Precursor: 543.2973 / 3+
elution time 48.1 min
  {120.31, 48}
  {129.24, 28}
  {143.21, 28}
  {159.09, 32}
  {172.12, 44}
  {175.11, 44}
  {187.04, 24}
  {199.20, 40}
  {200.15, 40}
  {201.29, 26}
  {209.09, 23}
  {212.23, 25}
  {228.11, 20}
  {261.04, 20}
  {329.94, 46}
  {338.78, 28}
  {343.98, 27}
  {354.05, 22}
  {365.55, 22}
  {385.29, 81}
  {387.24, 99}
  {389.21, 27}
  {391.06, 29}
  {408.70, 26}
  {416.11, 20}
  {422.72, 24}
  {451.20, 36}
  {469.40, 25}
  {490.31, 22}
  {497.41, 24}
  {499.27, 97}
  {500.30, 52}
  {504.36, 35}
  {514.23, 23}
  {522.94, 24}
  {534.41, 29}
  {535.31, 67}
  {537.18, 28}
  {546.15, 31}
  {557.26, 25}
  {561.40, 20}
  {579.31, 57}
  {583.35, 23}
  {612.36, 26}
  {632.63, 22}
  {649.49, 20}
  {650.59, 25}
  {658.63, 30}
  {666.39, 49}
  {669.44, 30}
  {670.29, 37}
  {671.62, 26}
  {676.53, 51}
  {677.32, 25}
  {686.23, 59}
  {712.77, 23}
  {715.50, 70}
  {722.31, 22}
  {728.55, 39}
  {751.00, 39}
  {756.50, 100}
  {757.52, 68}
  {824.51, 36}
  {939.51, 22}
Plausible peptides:
- GETKYPPVSGINPLR: 0.99
Modifications: none
Monoisotopic mass: 1626.8730 Da
Matched intensity: 27%
Backbone bonds with an ion: 11 of 14
Order not fixed by the main ion series: G1-E2, T3-K4, P13-L14
Identified fragments:
175.11: y_1
385.29: y_3
499.27: y_4
612.36: y_5
669.44: y_6
756.50: y_7
187.04: b_2
416.11: b_4
579.31: b_5
338.78: b_6 2+
387.24: b_7 2+
159.09: a_2

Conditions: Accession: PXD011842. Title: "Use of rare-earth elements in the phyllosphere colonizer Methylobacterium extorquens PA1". Taxon: Methylorubrum extorquens PA1. Conditions of this sample: strain: PA1; material: bacterial cells; setting: in planta (Arabidopsis thaliana phyllosphere). The sample was digested using trypsin. Note that the data were acquired on Orbitrap Fusion with HCD fragmentation. The fragment scans are low resolution (about ±0.5 m/z).